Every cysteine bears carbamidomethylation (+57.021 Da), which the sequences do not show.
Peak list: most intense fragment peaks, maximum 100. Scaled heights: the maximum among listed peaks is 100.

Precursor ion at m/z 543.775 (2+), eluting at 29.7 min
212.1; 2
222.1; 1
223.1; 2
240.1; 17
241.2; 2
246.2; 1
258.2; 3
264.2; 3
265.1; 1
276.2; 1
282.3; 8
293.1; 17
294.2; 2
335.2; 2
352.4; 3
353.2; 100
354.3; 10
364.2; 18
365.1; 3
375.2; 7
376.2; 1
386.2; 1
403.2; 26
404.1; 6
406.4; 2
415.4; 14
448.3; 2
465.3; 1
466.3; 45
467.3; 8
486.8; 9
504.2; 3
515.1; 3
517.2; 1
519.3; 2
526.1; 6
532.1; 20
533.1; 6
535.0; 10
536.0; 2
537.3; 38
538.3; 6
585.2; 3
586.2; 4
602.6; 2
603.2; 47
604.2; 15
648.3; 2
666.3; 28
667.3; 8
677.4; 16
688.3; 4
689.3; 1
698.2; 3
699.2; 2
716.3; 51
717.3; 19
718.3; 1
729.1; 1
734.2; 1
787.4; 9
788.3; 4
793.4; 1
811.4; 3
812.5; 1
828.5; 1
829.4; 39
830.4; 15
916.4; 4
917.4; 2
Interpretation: EQYEAIAEK(+6) (prob. 80%); else EQYEALAEK(+6) (prob. 20%)
These differ only by I and L, which have the same mass.
Precursor neutral mass: 1085.535 Da
Peak labels (best match):
y3+ 353.2
b6-H2O+ 716.3
b5-H2O+ 603.2
y4+ 466.3
y7+ 829.4
y5+ 537.3
y6+ 666.3
b3-H2O+ 403.2
b4-H2O+ 532.1
b2-H2O+ 240.1
y7+ isotope 830.4
y7++ 415.4
y3+ isotope 354.3
precursor-H2O++ 535.0
b7-H2O+ 787.4
y4+ isotope 467.3
y2+ 282.3
y6+ isotope 667.3
y5+ isotope 538.3
b8-H2O+ 916.4
y2-H2O+ 264.2
b2+ 258.2
y7-H2O+ 811.4

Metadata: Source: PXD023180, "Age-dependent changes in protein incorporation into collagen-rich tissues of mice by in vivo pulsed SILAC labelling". The sample material stems from Mus musculus. The digesting enzyme was trypsin. Dissociation method: CID. MS2 resolution: low (0.5 m/z tolerance).